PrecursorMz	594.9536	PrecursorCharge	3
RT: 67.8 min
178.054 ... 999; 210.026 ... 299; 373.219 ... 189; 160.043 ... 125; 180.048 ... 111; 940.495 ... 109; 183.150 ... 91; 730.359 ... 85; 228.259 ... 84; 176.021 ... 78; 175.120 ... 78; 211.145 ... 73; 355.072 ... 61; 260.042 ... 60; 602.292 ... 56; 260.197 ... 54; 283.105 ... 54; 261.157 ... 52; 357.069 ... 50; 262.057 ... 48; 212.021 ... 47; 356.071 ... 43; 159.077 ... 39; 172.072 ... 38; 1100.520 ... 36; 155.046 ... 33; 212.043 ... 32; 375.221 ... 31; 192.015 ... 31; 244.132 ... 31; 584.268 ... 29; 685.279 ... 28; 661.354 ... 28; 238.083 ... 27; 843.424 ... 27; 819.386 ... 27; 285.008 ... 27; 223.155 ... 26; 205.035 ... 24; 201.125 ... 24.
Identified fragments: b2-H2O = 155.046, y1 = 175.120, y3 = 373.219, b7 = 584.268, y5 = 602.292, y6 = 730.359, y7 = 843.424, y8 = 940.495, y9 = 1100.520
Putative peptide: GDGGSPLVC[Carbamidomethyl]PLQNDPTR (confidence 99%)
Mass error: +1.3 ppm | Cleavages seen: 8 of 16

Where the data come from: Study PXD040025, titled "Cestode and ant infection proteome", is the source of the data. Taxon: Temnothorax nylanderi. Enzyme: trypsin. Which instrument and fragmentation? Q Exactive HF and HCD.